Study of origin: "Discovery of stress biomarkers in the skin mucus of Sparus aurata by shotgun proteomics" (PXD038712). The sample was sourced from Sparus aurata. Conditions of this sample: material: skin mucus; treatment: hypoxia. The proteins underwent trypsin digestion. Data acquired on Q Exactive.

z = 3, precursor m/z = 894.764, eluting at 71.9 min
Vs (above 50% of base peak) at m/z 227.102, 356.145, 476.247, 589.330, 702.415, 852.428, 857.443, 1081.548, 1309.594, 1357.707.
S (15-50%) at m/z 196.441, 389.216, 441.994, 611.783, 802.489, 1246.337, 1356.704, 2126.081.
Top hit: TTNHIVGEGGGESSPEEAEVLLSNQK
Estimated confidence: 60%
Runners-up: another sequence or form (confidence 40%)
Observed mass: 2681.270 Da
Annotated peaks: 356.145 is internal-PEE | 389.216 is y3 | 476.247 is y4 | 589.330 is y5 | 702.415 is y6 | 852.428 is b8 | 1356.704 is y12 | 1357.707 is y12 isotope